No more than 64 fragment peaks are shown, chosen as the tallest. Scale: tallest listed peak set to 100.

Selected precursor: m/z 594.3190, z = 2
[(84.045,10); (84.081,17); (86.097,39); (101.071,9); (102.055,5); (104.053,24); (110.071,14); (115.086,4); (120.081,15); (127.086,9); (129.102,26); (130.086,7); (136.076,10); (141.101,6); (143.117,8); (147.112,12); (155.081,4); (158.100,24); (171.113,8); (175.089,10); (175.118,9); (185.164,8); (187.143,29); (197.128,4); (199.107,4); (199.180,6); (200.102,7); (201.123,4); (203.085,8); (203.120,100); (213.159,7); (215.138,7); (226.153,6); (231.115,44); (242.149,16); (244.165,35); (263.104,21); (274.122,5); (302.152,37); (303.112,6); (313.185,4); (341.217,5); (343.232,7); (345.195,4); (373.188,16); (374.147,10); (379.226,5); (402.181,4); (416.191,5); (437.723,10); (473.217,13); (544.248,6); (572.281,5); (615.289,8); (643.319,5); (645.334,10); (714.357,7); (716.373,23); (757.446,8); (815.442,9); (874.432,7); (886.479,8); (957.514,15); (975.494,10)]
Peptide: MVAAVACAQVPK
P(correct): 99%
Monoisotopic mass: 1186.6202 Da
Mass error: +2.7 ppm
Share of listed intensity explained: 60%
Protein match: Methylcrotonoyl-CoA carboxylase beta chain, mitochondrial (MCCC2, Q9HCC0)
Position in protein: 425-436
Species: Homo sapiens
Stretches of unproven order: M1-V2, C7-Q9
Ions assigned: 147.11: y1; 244.17: y2; 343.23: y3; 645.33: y6; 716.37: y7; 815.44: y8; 886.48: y9; 957.51: y10; 231.12: b2; 302.15: b3; 373.19: b4; 129.10: y1-H2O; 130.09: y1-NH3; 226.15: y2-H2O; 203.12: a2; 345.20: a4; 143.12: internal VA-CO; 171.11: internal VA; 197.13: internal VP; 200.10: internal AQ; 242.15: internal VAA; 274.12: internal VAC; 303.11: internal CAQ; 313.19: internal AAVA; 341.22: internal VAAV; 374.15: internal ACAQ; 402.18: internal CAQV; 84.05: imm Q-NH3; 84.08: imm K-NH3; 101.07: imm Q; 104.05: imm M

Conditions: The sample material stems from Homo sapiens. Recorded for this sample: material: brain tissue, Brodmann area 39; extract: sarkosyl-insoluble fraction; clinical group: progressive supranuclear palsy. The proteins had been digested by trypsin. Spectra were acquired by HCD fragmentation; the instrument was Q Exactive HF.